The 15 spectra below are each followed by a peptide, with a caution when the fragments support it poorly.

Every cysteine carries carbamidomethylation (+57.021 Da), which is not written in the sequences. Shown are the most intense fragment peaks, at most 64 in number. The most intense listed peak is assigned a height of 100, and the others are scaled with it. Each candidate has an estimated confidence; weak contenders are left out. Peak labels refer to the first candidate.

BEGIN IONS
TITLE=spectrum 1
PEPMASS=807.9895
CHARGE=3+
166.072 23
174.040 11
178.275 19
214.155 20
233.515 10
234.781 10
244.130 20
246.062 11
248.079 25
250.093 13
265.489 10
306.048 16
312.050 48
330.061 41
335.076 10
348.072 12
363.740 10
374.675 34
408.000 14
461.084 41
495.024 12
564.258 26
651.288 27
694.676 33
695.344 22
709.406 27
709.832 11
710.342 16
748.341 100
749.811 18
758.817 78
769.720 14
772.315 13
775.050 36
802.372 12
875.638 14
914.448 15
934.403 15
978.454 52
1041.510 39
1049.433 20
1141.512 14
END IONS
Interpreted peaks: none
Sequence: no confident match
Neutral mass: 2420.947 Da

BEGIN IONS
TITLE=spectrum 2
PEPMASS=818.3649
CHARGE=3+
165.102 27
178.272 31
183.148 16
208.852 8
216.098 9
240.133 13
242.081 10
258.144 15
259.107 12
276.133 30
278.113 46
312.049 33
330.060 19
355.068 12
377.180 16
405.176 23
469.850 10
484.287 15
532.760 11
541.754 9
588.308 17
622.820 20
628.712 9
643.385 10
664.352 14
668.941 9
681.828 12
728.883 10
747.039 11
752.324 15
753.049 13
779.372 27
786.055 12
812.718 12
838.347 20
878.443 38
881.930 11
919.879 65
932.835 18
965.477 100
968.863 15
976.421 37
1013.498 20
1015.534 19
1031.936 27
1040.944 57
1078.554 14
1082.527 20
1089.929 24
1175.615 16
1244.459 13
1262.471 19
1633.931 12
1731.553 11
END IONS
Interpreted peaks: none
Sequence: none found
Neutral mass: 2452.073 Da

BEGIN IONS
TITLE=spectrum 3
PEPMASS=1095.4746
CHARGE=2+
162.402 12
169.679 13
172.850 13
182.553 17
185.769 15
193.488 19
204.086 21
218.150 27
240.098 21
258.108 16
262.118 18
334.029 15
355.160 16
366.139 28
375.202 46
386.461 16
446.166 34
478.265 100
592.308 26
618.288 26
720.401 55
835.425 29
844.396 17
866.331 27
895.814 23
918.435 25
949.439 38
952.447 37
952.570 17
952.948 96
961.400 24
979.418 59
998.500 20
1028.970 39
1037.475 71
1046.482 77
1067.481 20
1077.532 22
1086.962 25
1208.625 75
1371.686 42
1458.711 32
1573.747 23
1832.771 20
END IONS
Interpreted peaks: y2 +AK = 218.150 | y4 +PY = 478.265 | y5 +N = 592.308 | y6 +K = 720.401 | y7 +D = 835.425 | y8 +Y = 998.500 | y10 +LP = 1208.625 | y11 +Y = 1371.686 | y12 +S = 1458.711 | y13 +D = 1573.747 | y14++ +N = 844.396 | y9-H2O = 1077.532 | y16-H3PO4++ = 952.447 | b3-H3PO4 = 258.108 | precursor-H3PO4++ = 1046.482 | precursor-NH3++ = 1086.962 | internal FN = 262.118 | internal PYDKN = 618.288
Sequence: TSS(ph)FNDSYLPYDKNPYAK
Reliability: 85%
Alternative assignments: TS(ph)SFNDSYLPYDKNPYAK (10%)
These differ only in where the modification sits.
Monoisotopic mass: 2188.9354 Da
Explained intensity: 47%
Neutral mass: 2188.935 Da

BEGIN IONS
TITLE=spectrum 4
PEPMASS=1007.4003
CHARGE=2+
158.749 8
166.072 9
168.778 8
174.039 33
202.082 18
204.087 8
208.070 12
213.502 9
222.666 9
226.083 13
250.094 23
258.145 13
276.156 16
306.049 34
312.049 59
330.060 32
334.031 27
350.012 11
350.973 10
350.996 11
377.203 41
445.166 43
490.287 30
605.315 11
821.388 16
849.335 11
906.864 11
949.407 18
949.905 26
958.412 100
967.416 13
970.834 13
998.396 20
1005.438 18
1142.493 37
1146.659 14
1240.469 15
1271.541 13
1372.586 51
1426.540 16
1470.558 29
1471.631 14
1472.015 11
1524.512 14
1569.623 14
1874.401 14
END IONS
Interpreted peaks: y2 +EK = 276.156 | y3 +T = 377.203 | y4 +L = 490.287 | y5 +D = 605.315 | y7 +SE = 821.388 | y10 +HS(ph)D = 1240.469 | y12 +TE = 1470.558 | y13 +V = 1569.623 | y15++ +NE = 906.864 | b2 +SN = 202.082 | b4 +NE = 445.166 | b13 = 1524.512 | y2-H2O = 258.145 | y9-H3PO4 = 1005.438 | y10-H3PO4 = 1142.493 | y11-H3PO4 = 1271.541 | y12-H3PO4 = 1372.586 | b13-H3PO4 = 1426.540 | precursor-H3PO4++ = 958.412 | precursor-H2O++ = 998.396
Sequence: SNNEVTEHS(ph)DSEDLTEK
Reliability: 90%
Alternative assignments: SNNEVTEHSDS(ph)EDLTEK (5%)
These differ only in where the modification sits.
Monoisotopic mass: 2012.7848 Da
Explained intensity: 54%
Neutral mass: 2012.786 Da

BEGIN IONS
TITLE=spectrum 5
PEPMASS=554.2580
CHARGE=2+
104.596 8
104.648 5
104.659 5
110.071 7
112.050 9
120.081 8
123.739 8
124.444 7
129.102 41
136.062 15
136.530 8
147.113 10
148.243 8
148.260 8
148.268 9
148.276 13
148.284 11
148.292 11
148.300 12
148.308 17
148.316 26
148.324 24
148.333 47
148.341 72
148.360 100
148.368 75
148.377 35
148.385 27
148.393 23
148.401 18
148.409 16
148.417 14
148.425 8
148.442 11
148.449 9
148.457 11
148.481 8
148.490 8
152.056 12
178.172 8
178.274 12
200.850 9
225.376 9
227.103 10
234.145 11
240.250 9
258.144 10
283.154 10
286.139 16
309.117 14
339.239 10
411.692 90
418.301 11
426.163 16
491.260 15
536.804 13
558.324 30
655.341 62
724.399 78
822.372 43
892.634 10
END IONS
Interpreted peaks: none
Sequence: not identified
Neutral mass: 1106.501 Da

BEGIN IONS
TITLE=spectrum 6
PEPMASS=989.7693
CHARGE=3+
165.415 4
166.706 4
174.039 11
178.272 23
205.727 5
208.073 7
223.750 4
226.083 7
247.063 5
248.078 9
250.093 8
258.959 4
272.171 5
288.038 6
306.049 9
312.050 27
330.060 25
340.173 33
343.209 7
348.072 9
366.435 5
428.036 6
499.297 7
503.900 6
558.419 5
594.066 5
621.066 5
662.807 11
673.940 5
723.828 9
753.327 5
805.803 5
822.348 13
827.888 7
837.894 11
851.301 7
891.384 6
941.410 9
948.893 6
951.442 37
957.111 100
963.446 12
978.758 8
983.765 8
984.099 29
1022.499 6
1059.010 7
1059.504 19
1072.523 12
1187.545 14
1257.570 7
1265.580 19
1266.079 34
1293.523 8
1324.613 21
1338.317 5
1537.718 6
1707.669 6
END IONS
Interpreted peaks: none
Sequence: unknown
Neutral mass: 2966.286 Da

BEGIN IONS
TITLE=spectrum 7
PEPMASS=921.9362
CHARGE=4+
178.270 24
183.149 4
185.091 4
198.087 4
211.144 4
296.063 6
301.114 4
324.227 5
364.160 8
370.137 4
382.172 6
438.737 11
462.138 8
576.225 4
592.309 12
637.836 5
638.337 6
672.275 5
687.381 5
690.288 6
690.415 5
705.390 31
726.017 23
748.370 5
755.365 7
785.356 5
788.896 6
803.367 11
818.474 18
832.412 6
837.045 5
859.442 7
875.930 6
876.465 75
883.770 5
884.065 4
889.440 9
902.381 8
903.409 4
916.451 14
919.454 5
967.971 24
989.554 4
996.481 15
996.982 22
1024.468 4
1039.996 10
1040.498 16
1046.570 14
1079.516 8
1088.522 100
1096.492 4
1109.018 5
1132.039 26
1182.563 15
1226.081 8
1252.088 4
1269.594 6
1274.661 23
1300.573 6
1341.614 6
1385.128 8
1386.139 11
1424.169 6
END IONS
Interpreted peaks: y7 = 876.465 | y7++ = 438.737 | y8 +I = 989.554 | y9 +G = 1046.570 | y11 +PM = 1274.661 | y11++ = 637.836 | y14++ +STN = 788.896 | y15++ +S = 832.412 | y16++ +S = 875.930 | y18++ +PS = 967.971 | y19++ +G = 996.481 | y20++ +S = 1039.996 | y21++ +P = 1088.522 | y21+++ = 726.017 | y22++ +S = 1132.039 | y23++ +T = 1182.563 | y24++ +S = 1226.081 | y25++ +S = 1269.594 | y27++ +GS = 1341.614 | y28++ +S = 1385.128 | b3 +GAS(ph) = 296.063 | b7 = 690.288 | b8 +I = 803.367 | b9 +I = 916.451 | y7-NH3 = 859.442 | y21-H2O++ = 1079.516 | b3-H3PO4 = 198.087 | b5-H3PO4 = 382.172 | b5-H2O = 462.138 | b7-H3PO4 = 592.309 | b7-H2O = 672.275 | b8-H3PO4 = 705.390 | b8-H2O = 785.356 | b9-H3PO4 = 818.474 | internal PI-CO = 183.149 | internal PS = 185.091 | internal PI = 211.144 | internal PII = 324.227 | y11++ isotope = 638.337 | y19++ isotope = 996.982 | y20++ isotope = 1040.498
Sequence: GAS(ph)PSPIIISGSSSTSPSGPSSSSTNPMGIPTNRFNK
Reliability: 85%
Alternative assignments: GASPS(ph)PIIISGSSSTSPSGPSSSSTNPMGIPTNRFNK (15%)
These differ only in where the modification sits.
Monoisotopic mass: 3683.7138 Da
Explained intensity: 80%
Neutral mass: 3683.716 Da

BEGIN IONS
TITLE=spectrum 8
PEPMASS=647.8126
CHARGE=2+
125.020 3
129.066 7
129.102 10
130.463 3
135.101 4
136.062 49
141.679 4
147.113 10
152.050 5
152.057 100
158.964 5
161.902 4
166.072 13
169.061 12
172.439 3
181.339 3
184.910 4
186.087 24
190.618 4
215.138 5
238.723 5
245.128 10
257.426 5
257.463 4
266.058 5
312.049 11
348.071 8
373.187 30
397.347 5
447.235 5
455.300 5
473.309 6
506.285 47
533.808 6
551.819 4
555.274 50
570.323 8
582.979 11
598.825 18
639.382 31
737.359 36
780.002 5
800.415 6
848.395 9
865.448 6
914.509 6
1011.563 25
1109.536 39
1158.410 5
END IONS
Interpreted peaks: y1 +K = 147.113 | y4 +PTK = 473.309 | y6 +PS(ph) = 737.359 | y9 +PFQ = 1109.536 | y9++ = 555.274 | b2 +GQ = 186.087 | y1-H2O = 129.102 | y4-H2O = 455.300 | y6-H3PO4 = 639.382 | y7-NH3 = 848.395 | y8-H3PO4 = 914.509 | y9-H3PO4 = 1011.563 | y9-H3PO4++ = 506.285 | y10-H3PO4++ = 570.323 | b2-NH3 = 169.061 | precursor-H3PO4++ = 598.825 | internal PF = 245.128 | internal QPF = 373.187
Sequence: GQPFQPS(ph)PTKK
Reliability: 95%
Monoisotopic mass: 1293.6119 Da
Explained intensity: 55%
Neutral mass: 1293.611 Da

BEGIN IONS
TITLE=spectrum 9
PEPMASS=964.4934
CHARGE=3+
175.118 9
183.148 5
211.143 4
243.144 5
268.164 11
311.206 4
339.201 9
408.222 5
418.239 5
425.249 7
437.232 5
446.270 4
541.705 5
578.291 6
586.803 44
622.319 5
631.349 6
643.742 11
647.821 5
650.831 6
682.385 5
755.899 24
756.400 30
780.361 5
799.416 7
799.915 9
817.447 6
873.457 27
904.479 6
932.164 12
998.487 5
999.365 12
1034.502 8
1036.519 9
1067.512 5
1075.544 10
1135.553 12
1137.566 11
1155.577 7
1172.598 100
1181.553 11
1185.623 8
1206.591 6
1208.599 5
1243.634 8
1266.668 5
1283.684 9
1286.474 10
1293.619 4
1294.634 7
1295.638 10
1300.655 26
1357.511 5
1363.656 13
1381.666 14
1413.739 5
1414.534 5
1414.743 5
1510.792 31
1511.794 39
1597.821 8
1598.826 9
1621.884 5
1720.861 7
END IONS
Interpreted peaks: y1 +R = 175.118 | y3 +KD = 418.239 | y5 +NV = 631.349 | y7 +SV = 817.447 | y8 +S = 904.479 | y10 +GN = 1075.544 | y11 +P = 1172.598 | y11++ = 586.803 | y12 +A = 1243.634 | y12++ = 622.319 | y13 +G = 1300.655 | y13++ = 650.831 | y14 +L = 1413.739 | y15 +P = 1510.792 | y15++ = 755.899 | y16 +S = 1597.821 | y16++ = 799.416 | b2 +KN = 243.144 | b7 = 780.361 | b10 +SSL = 1067.512 | b11 +N = 1181.553 | b12 +L = 1294.634 | b12++ = 647.821 | b13 +S = 1381.666 | y11-NH3 = 1155.577 | y11-NH3++ = 578.291 | b4-H3PO4 = 425.249 | b7-H3PO4 = 682.385 | b13-H3PO4 = 1283.684 | b13-H2O = 1363.656 | b17-H3PO4 = 1621.884 | internal PL-CO = 183.148 | internal PL = 211.143 | internal PLG = 268.164 | internal PLGA = 339.201 | y15++ isotope = 756.400 | y16++ isotope = 799.915 | b12 isotope = 1295.638 | y14 isotope = 1414.743 | y15 isotope = 1511.794 | y16 isotope = 1598.826
Sequence: KNS(ph)ISGLSSLNLSPLGAPGNSSVNVKDR
Reliability: 50%
Alternative assignments: KNSIS(ph)GLSSLNLSPLGAPGNSSVNVKDR (40%)
These differ only in where the modification sits.
Neutral mass: 2890.458 Da

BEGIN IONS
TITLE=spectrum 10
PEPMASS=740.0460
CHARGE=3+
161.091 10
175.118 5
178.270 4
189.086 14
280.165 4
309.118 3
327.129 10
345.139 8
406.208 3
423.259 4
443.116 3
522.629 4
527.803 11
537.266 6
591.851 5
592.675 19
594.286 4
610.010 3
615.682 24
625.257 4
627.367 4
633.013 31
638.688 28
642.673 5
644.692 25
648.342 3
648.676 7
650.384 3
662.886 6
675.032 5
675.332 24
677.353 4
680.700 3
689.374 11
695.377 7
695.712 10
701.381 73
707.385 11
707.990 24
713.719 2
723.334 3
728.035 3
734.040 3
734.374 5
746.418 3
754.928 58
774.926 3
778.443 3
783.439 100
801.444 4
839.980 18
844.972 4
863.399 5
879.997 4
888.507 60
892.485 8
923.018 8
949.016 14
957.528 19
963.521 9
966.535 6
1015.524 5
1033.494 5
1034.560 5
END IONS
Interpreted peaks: y1 +R = 175.118 | y7 = 801.444 | y9++ +PR = 527.803 | y10++ +K = 591.851 | y11++ +A = 627.367 | y12++ +A = 662.886 | y14++ +PS = 754.928 | y15++ +G = 783.439 | y16++ +L = 839.980 | y17++ +P = 888.507 | y18+++ +S(ph) = 648.342 | y19++ +S = 1015.524 | y19+++ = 677.353 | b2 +TS = 189.086 | b4 +SS(ph) = 443.116 | y14-NH3++ = 746.418 | y15-NH3++ = 774.926 | y17-NH3++ = 879.997 | y18-H3PO4++ = 923.018 | y19-H3PO4++ = 966.535 | b4-H3PO4 = 345.139 | a2 = 161.091 | precursor-H3PO4+++ = 707.385 | precursor-H2O+++ = 734.040 | precursor-NH3+++ = 734.374
Sequence: TSSS(ph)PLGPSAAKPRPSLLSER
Reliability: 95%
Monoisotopic mass: 2217.1155 Da
Explained intensity: 46%
Neutral mass: 2217.116 Da

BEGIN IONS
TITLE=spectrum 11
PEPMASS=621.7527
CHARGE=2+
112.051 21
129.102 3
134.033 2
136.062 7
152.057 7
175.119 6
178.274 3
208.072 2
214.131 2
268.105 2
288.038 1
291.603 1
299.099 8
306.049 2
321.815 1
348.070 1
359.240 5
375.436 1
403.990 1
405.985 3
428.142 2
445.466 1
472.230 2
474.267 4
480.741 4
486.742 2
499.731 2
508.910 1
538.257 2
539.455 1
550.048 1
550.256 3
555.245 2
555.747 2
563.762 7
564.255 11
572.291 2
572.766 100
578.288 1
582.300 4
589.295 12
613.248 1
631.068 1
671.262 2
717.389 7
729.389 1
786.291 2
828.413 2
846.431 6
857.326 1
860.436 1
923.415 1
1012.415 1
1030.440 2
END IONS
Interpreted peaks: y1 +R = 175.119 | y3 +AI = 359.240 | y4 +D = 474.267 | y5 +D = 589.295 | y6 +K = 717.389 | y7 +E = 846.431 | y8++ +N = 480.741 | y9++ +D = 538.257 | y7-H2O = 828.413 | y8-NH3++ = 472.230 | b3-H3PO4 = 299.099 | b4-H3PO4 = 428.142 | b6-H3PO4 = 671.262 | b7-H3PO4 = 786.291 | b8-H3PO4 = 857.326 | precursor-H3PO4++ = 572.766
Sequence: S(ph)DNEKDDAIR
Reliability: 99%
Monoisotopic mass: 1241.4925 Da
Explained intensity: 60%
Neutral mass: 1241.491 Da

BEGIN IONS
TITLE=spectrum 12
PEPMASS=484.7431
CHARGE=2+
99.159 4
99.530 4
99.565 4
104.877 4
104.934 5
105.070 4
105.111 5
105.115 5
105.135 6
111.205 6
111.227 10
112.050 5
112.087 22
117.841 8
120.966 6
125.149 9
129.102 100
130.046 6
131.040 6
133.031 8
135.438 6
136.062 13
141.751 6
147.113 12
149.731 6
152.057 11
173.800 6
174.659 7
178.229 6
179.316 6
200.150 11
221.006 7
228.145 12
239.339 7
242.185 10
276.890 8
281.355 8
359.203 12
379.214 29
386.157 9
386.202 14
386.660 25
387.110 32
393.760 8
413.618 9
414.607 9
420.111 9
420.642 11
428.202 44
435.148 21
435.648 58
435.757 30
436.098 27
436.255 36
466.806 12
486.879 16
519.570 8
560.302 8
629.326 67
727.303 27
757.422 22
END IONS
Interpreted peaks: y1 +K = 147.113 | y5 = 560.302 | y6 +S(ph) = 727.303 | y7++ +K = 428.202 | b2 +IK = 242.185 | y1-H2O = 129.102 | y6-H3PO4 = 629.326 | y7-H3PO4 = 757.422 | y7-H3PO4++ = 379.214 | precursor-H3PO4++ = 435.757
Sequence: IKS(ph)EVNAK
Reliability: 99%
Monoisotopic mass: 967.4740 Da
Explained intensity: 38%
Neutral mass: 967.472 Da

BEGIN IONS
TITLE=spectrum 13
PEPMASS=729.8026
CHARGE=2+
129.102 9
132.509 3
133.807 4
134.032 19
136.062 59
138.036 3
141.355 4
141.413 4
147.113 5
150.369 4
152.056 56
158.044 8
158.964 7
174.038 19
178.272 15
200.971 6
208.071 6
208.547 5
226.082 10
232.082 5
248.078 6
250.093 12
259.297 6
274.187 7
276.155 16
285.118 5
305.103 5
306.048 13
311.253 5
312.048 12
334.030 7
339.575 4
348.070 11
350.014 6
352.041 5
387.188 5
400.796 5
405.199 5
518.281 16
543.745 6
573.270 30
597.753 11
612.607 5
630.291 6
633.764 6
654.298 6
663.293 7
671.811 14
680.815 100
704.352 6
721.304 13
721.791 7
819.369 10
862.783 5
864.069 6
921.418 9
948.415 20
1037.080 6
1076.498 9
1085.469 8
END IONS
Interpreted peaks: y1 +K = 147.113 | y2 +E = 276.155 | y3 +E = 405.199 | y4 +I = 518.281 | y6 +AD = 704.352 | y7 +D = 819.369 | y8 +E = 948.415 | y9 +K = 1076.498 | y1-H2O = 129.102 | y3-H2O = 387.188 | y10-H3PO4++ = 573.270 | y11-H3PO4++ = 630.291 | b3-H3PO4 = 285.118 | b10-H3PO4 = 1085.469 | precursor-H3PO4++ = 680.815
Sequence: TNS(ph)KEDADIEEK
Reliability: 95%
Monoisotopic mass: 1457.5923 Da
Explained intensity: 36%
Neutral mass: 1457.591 Da

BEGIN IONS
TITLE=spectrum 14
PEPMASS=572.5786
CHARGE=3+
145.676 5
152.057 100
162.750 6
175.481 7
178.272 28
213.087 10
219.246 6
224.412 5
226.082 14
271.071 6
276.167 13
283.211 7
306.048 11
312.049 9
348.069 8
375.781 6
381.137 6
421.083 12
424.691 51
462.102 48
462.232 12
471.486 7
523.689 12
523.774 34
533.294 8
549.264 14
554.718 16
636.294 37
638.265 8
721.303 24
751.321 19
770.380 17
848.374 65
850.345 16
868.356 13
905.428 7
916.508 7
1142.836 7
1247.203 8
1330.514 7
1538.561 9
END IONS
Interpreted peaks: y2 +TR = 276.167 | y4 +GE = 462.232 | y5 +S = 549.264 | y6 +S = 636.294 | y7 +D = 751.321 | y8 +P = 848.374 | y8++ = 424.691 | b5 = 638.265 | b7 +TE = 868.356 | b6-H2O = 721.303 | b7-H3PO4 = 770.380 | b7-H2O = 850.345 | internal PD = 213.087
Sequence: RNS(ph)TVTEPDSSGETR
Reliability: 70%
Alternative assignments: RNST(ph)VTEPDSSGETR (25%)
These differ only in where the modification sits.
Neutral mass: 1714.714 Da

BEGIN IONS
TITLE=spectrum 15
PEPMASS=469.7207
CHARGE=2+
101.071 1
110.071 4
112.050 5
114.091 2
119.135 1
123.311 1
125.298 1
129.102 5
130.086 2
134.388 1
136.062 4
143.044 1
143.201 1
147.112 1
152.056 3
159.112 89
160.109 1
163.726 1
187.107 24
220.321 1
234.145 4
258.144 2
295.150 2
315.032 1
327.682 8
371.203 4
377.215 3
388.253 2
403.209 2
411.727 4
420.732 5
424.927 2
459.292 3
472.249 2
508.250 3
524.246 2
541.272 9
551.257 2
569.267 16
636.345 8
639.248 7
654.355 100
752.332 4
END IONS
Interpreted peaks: y1 +K = 147.112 | y2 +S = 234.145 | y3 +H = 371.203 | y4 +T = 472.249 | y5 +S(ph) = 639.248 | y6 +L = 752.332 | b2 +SV = 187.107 | y1-H2O = 129.102 | y1-NH3 = 130.086 | y5-H3PO4 = 541.272 | y6-H3PO4 = 654.355 | y6-H3PO4++ = 327.682 | y7-H3PO4++ = 377.215 | a2 = 159.112 | precursor-H3PO4++ = 420.732 | H immonium = 110.071
Sequence: SVLS(ph)THSK
Reliability: 98%
Monoisotopic mass: 937.4270 Da
Explained intensity: 78%
Neutral mass: 937.427 Da

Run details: Organisms in this study: Saccharomyces cerevisiae and Homo sapiens. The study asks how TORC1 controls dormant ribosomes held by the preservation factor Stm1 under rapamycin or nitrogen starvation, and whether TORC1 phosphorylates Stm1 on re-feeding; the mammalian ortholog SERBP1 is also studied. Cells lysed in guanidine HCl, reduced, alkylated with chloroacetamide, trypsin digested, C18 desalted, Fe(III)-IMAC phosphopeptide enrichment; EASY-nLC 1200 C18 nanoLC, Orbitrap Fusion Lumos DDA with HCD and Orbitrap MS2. Tandem mass spectra were obtained on Orbitrap Fusion Lumos.